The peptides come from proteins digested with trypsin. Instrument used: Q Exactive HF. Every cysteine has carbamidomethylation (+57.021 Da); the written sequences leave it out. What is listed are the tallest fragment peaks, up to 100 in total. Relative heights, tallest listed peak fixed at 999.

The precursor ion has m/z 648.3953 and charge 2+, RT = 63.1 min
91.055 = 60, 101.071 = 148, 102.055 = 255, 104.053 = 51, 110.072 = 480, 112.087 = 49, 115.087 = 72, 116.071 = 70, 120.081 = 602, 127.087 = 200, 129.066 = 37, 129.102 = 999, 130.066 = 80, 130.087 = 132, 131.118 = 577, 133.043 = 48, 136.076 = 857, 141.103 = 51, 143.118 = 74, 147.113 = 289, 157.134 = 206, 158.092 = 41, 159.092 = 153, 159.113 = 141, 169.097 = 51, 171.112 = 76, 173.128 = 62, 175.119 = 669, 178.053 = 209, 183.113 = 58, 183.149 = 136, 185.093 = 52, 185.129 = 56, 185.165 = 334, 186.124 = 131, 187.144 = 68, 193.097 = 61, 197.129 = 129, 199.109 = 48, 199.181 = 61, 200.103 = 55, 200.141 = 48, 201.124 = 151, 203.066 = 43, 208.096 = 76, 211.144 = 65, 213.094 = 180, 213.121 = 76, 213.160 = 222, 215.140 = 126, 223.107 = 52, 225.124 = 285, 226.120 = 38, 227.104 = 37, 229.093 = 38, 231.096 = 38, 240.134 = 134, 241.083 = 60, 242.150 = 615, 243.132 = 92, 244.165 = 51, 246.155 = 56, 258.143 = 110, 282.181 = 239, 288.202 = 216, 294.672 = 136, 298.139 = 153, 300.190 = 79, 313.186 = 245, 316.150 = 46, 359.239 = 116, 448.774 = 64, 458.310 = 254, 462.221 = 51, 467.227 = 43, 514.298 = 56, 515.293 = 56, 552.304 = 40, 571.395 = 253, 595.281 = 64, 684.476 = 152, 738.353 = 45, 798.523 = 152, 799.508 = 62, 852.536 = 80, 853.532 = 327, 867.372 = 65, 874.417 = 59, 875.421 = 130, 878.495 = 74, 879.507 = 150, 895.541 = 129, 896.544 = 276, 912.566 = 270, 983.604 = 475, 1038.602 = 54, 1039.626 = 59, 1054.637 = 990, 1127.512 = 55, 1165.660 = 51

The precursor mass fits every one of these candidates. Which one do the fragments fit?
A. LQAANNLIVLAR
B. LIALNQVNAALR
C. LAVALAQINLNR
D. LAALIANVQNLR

A, peptide LQAANNLIVLAR.

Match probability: 99%
Identified fragments: {"175.119": "y1 +R", "246.155": "y2 +A", "359.239": "y3 +L", "458.310": "y4 +V", "571.395": "y5 +I", "684.476": "y6 +L", "798.523": "y7 +N", "912.566": "y8 +N", "983.604": "y9 +A", "1054.637": "y10 +A", "242.150": "b2 +LQ", "313.186": "b3 +A", "158.092": "y1-NH3", "895.541": "y8-NH3", "1165.660": "y11-NH3", "225.124": "b2-NH3", "595.281": "b6-NH3", "101.071": "immonium Q", "112.087": "immonium R-NH3"}